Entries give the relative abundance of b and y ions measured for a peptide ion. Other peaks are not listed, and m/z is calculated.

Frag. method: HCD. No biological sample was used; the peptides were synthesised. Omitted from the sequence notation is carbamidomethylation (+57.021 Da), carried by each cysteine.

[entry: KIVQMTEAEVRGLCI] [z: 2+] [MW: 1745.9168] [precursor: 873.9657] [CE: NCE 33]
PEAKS
242.19 = 27 (b(2))
292.13 = 21 (y(2))
341.25 = 30 (b(3))
600.35 = 6 (b(5))
618.34 = 11 (y(5))
717.41 = 44 (y(6))
846.45 = 18 (y(7))
901.48 = 8 (b(8))
917.49 = 59 (y(8))
1046.53 = 36 (y(9))
1129.59 = 8 (b(10))
1147.58 = 100 (y(10))
1278.62 = 73 (y(11))
1406.68 = 47 (y(12))
1505.75 = 38 (y(13))

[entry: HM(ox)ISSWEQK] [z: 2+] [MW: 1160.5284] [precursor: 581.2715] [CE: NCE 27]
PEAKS
147.11 = 38 (y(1))
275.17 = 56 (y(2))
285.10 = 85 (b(2))
379.67 = 5 (b(6)(2+))
398.19 = 19 (b(3))
404.21 = 11 (y(3))
444.19 = 10 (b(7)(2+))
485.22 = 10 (b(4))
512.74 = 13 (y(8)(2+))
590.29 = 9 (y(4))
677.33 = 13 (y(5))
758.33 = 25 (b(6))
764.36 = 45 (y(6))
877.44 = 100 (y(7))
887.37 = 54 (b(7))
1015.43 = 20 (b(8))
1024.48 = 59 (y(8))

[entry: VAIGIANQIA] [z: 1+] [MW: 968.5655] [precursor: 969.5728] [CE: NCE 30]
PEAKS
171.11 = 18 (b(2))
284.20 = 26 (b(3))
341.22 = 100 (b(4))
454.30 = 40 (b(5))
525.34 = 27 (b(6))
639.38 = 31 (b(7))
767.44 = 67 (b(8))
880.53 = 9 (b(9))

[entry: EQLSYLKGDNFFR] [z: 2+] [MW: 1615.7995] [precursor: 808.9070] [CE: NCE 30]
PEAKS
175.12 = 28 (y(1))
258.11 = 46 (b(2))
371.19 = 17 (b(3))
458.22 = 11 (b(4))
583.30 = 41 (y(4))
621.29 = 6 (b(5))
623.81 = 29 (y(10)(2+))
680.36 = 48 (y(11)(2+))
698.33 = 5 (y(5))
744.39 = 12 (y(12)(2+))
755.35 = 100 (y(6))
883.44 = 78 (y(7))
996.53 = 61 (y(8))
1034.52 = 13 (b(9))
1159.59 = 40 (y(9))
1246.62 = 58 (y(10))
1359.71 = 28 (y(11))

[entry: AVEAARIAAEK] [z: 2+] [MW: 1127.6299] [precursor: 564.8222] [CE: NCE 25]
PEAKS
147.11 = 82 (y(1))
171.11 = 71 (b(2))
276.16 = 34 (y(2))
299.67 = 1 (b(6)(2+))
300.16 = 24 (b(3))
347.19 = 32 (y(3))
371.19 = 9 (b(4))
379.73 = 1 (y(7)(2+))
391.73 = 6 (b(8)(2+))
415.25 = 29 (y(8)(2+))
418.23 = 13 (y(4))
427.25 = 5 (b(9)(2+))
442.23 = 3 (b(5))
479.77 = 100 (y(9)(2+))
491.77 = 5 (b(10)(2+))
529.30 = 38 (y(10)(2+))
531.31 = 7 (y(5))
598.33 = 9 (b(6))
687.41 = 6 (y(6))
711.41 = 9 (b(7))
758.45 = 15 (y(7))
782.45 = 23 (b(8))
829.49 = 24 (y(8))
853.49 = 33 (b(9))
958.53 = 52 (y(9))
982.53 = 65 (b(10))

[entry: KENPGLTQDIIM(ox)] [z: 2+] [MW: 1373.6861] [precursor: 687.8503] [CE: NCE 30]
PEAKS
166.05 = 100 (y(1))
258.14 = 2 (b(2))
279.14 = 78 (y(2))
372.19 = 18 (b(3))
392.22 = 3 (y(3))
492.24 = 10 (b(9)(2+))
507.25 = 3 (y(4))
526.26 = 5 (b(5))
548.79 = 5 (b(10)(2+))
605.33 = 2 (b(11)(2+))
635.31 = 2 (y(5))
639.35 = 20 (b(6))
736.35 = 4 (y(6))
740.39 = 7 (b(7))
868.45 = 4 (b(8))
983.48 = 33 (b(9))
1003.51 = 7 (y(9))
1096.56 = 39 (b(10))
1209.65 = 19 (b(11))

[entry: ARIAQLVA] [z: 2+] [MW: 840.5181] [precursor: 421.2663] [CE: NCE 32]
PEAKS
189.12 = 11 (y(2))
228.15 = 3 (b(2))
270.67 = 9 (b(5)(2+))
327.21 = 2 (b(6)(2+))
341.23 = 2 (b(3))
412.27 = 13 (b(4))
540.33 = 100 (b(5))
653.41 = 94 (b(6))
752.48 = 3 (b(7))

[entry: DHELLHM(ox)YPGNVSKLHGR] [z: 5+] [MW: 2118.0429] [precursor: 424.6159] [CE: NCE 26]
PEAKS
127.05 = 1 (b(2)(2+))
175.12 = 4 (y(1))
185.10 = 2 (y(3)(2+))
232.14 = 13 (y(2))
233.14 = 2 (y(6)(3+))
241.65 = 5 (y(4)(2+))
253.09 = 15 (b(2))
266.16 = 10 (y(7)(3+))
304.18 = 3 (y(8)(3+))
305.69 = 11 (y(5)(2+))
349.21 = 100 (y(6)(2+))
355.54 = 4 (y(10)(3+))
369.20 = 30 (y(3))
373.19 = 15 (b(6)(2+))
382.14 = 7 (b(3))
398.74 = 45 (y(7)(2+))
403.85 = 1 (b(10)(3+))
409.89 = 2 (y(11)(3+))
441.86 = 1 (b(11)(3+))
446.70 = 53 (b(7)(2+))
455.76 = 35 (y(8)(2+))
482.28 = 33 (y(4))
484.28 = 19 (y(9)(2+))
495.22 = 7 (b(4))
528.23 = 100 (b(8)(2+))
532.80 = 7 (y(10)(2+))
576.76 = 3 (b(9)(2+))
605.27 = 32 (b(10)(2+))
608.30 = 7 (b(5))
610.38 = 4 (y(5))
662.29 = 21 (b(11)(2+))
697.41 = 13 (y(6))
745.36 = 3 (b(6))
892.40 = 3 (b(7))
1055.46 = 4 (b(8))